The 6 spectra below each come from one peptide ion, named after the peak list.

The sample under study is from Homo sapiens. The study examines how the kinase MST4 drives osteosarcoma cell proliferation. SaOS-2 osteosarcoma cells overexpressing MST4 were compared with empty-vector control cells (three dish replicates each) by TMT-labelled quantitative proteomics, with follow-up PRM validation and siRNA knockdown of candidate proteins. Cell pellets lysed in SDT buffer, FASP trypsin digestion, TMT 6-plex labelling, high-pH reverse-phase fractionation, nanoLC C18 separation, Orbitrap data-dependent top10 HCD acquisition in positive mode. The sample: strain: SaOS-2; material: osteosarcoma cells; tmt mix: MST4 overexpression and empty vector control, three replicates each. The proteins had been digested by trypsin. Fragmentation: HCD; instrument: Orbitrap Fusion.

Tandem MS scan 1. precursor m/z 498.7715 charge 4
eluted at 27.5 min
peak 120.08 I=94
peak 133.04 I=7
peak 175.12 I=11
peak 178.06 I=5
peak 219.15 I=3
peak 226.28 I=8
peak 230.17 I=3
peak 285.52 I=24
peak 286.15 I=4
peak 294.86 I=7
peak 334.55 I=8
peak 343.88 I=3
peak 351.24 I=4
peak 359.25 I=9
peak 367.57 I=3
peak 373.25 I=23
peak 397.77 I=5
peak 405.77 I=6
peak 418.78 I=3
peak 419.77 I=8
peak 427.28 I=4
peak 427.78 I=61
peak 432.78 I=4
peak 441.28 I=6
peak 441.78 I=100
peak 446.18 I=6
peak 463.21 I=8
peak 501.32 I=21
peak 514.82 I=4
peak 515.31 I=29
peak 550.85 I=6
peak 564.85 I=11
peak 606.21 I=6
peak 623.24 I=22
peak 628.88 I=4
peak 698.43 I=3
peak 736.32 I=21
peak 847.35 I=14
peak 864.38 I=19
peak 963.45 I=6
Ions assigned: 175.12 [y_1] | 463.21 [y_3] | 623.24 [y_4] | 736.32 [y_5] | 864.38 [y_6] | 963.45 [y_7] | 373.25 [b_3^2] | 441.78 [b_4^2] | 294.86 [b_4^3] | 515.31 [b_5^2] | 343.88 [b_5^3] | 564.85 [b_6^2] | 628.88 [b_7^2] | 286.15 [y_2-NH3] | 446.18 [y_3-NH3] | 606.21 [y_4-NH3] | 847.35 [y_6-NH3] | 432.78 [b_4-H2O^2] | 120.08 [imm F] | 133.04 [imm C(cam)]
Call: (tmt)-K(tmt)GTHFVQLC(cam)C(cam)QR
Chance of being right: 99%

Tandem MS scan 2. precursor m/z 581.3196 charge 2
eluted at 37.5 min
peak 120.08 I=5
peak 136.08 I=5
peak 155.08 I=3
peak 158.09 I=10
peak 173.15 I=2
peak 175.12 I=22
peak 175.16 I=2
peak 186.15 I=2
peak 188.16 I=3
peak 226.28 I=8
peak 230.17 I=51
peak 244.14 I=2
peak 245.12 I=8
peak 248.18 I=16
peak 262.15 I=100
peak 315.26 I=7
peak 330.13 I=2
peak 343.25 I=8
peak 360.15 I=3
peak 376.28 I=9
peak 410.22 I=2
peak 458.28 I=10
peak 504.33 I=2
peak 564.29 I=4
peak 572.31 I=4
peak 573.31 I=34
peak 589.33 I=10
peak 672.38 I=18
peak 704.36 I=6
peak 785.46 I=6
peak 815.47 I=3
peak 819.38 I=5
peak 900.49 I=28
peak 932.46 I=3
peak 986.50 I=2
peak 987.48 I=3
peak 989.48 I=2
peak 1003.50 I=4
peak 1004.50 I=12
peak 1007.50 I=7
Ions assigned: 175.12 [y_1] | 262.15 [y_2] | 589.33 [y_5] | 704.36 [y_6] | 819.38 [y_7] | 343.25 [b_1] | 458.28 [b_2] | 573.31 [b_3] | 672.38 [b_4] | 785.46 [b_5] | 900.49 [b_6] | 158.09 [y_1-NH3] | 244.14 [y_2-H2O] | 245.12 [y_2-NH3] | 360.15 [y_3-NH3] | 315.26 [a_1] | 572.31 [precursor-H2O^2] | 330.13 [internal DDV] | 230.17 [cleaved tag]
Call: (tmt)-IDDVIDSR
Chance of being right: 99%

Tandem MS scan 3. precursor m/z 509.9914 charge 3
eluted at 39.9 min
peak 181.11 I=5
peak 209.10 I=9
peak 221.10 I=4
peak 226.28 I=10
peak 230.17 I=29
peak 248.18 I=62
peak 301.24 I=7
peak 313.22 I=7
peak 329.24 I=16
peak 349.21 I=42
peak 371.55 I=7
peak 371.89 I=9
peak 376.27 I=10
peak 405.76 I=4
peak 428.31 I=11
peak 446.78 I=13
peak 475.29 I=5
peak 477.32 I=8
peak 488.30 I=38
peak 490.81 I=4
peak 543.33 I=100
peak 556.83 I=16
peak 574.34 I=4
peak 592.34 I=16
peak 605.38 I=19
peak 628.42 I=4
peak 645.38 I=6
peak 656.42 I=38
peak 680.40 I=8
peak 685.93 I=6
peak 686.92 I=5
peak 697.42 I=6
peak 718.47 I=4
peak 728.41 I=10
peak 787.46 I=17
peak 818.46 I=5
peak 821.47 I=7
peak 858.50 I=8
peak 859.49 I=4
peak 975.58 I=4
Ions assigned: 376.27 [y_1] | 477.32 [y_2] | 605.38 [y_4] | 718.47 [y_5] | 697.42 [b_4] | 349.21 [b_4^2] | 405.76 [b_5^2] | 490.81 [b_7^2] | 680.40 [b_4-NH3] | 230.17 [cleaved tag]
Call: (tmt)-RPVDLLGATK(tmt)
Chance of being right: 99%

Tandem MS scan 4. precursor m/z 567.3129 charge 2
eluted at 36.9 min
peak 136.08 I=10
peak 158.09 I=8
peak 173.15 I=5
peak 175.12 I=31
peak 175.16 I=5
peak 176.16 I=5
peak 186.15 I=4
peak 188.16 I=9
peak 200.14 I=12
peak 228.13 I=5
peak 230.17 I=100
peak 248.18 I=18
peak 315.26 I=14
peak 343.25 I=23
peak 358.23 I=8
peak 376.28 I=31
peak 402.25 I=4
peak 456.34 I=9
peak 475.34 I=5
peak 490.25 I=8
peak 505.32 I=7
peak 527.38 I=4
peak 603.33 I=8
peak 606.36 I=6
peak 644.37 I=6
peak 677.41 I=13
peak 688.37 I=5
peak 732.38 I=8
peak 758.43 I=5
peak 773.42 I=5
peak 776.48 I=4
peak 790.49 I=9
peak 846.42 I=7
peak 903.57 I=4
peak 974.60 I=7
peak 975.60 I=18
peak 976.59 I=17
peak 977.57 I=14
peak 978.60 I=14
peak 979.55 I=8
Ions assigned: 175.12 [y_1] | 402.25 [y_3] | 644.37 [y_5] | 773.42 [y_6] | 490.25 [b_2] | 603.33 [b_3] | 732.38 [b_4] | 846.42 [b_5] | 158.09 [y_1-NH3] | 230.17 [cleaved tag]
Call: (tmt)-MELENIR
Chance of being right: 99%

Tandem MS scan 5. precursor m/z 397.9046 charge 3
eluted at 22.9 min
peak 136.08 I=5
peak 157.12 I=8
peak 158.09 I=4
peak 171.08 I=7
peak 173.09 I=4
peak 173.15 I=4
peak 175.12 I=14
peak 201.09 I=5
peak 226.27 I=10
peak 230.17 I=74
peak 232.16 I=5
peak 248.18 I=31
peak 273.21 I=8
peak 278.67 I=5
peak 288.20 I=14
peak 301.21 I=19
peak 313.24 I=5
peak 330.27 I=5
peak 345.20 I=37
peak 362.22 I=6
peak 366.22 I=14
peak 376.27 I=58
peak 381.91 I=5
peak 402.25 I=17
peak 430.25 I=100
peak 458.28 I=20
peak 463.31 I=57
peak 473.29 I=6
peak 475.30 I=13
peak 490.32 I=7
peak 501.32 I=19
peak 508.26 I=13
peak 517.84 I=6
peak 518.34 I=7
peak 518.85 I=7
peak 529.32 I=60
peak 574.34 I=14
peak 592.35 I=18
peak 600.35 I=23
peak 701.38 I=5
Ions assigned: 376.27 [y_1] | 463.31 [y_2] | 232.16 [y_2^2] | 592.35 [y_3] | 301.21 [b_1] | 430.25 [b_2] | 529.32 [b_3] | 600.35 [b_4] | 574.34 [y_3-H2O] | 273.21 [a_1] | 402.25 [a_2] | 501.32 [a_3] | 173.09 [internal AE-CO] | 201.09 [internal AE] | 230.17 [cleaved tag]
Call: (tmt)-AEVAESK(tmt)
Chance of being right: 99%

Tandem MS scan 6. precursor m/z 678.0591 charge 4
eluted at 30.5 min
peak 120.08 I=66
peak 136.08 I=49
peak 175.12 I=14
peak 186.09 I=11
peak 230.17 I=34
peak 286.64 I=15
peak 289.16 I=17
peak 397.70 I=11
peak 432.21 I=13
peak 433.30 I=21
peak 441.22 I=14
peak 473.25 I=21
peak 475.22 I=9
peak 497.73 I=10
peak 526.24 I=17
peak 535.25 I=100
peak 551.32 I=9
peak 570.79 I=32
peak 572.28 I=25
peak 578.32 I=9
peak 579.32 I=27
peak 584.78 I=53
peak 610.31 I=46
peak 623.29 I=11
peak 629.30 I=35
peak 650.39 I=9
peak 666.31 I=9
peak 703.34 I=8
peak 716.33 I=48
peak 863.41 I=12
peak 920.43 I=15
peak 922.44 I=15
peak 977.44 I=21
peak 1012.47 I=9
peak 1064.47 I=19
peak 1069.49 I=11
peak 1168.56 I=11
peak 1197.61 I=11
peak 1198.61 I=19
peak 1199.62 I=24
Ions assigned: 175.12 [y_1] | 289.16 [y_2] | 475.22 [y_4] | 572.28 [y_5] | 286.64 [y_5^2] | 629.30 [y_6] | 716.33 [y_7] | 863.41 [y_8] | 920.43 [y_9] | 977.44 [y_10] | 1064.47 [y_11] | 473.25 [b_2] | 610.31 [b_3] | 397.70 [b_5^2] | 441.22 [b_6^2] | 1012.47 [b_7] | 1069.49 [b_8] | 535.25 [b_8^2] | 1168.56 [b_9] | 584.78 [b_9^2] | 666.31 [b_10^2] | 432.21 [b_6-H2O^2] | 497.73 [b_7-H2O^2] | 526.24 [b_8-H2O^2] | 186.09 [internal GQ] | 120.08 [imm F] | 136.08 [imm Y] | 230.17 [cleaved tag]
Call: (tmt)-QDHPSSMGVYGQESGGFSGPGENR
Chance of being right: 99%